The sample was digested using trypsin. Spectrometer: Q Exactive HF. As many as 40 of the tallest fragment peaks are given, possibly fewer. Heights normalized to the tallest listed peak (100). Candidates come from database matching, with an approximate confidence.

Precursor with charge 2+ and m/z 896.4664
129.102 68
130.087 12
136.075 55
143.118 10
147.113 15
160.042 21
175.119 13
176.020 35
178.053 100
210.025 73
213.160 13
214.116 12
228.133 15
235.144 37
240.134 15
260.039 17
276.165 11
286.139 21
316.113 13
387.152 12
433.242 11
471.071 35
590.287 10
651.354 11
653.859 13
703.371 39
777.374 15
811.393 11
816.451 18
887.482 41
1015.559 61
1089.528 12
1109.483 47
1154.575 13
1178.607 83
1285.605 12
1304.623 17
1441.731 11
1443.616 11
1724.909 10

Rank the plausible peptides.
* AVDAEKYQALLANETR (high, 99%)

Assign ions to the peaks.
1178.61 -> y10, 1015.56 -> y9, 136.08 -> Imm-Y, 887.48 -> y8, 703.37 -> y6, 286.14 -> b3, 816.45 -> y7, 777.37 -> b7, 316.11 -> internal-DAE, 653.86 -> y11(2+), 175.12 -> y1, 276.17 -> y2, 143.12 -> a2, 590.29 -> y5

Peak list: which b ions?
b3 and b7.

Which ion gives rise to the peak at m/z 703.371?
The ion y6 accounts for m/z 703.371: the last 6 residues (LANETR), charge 1+.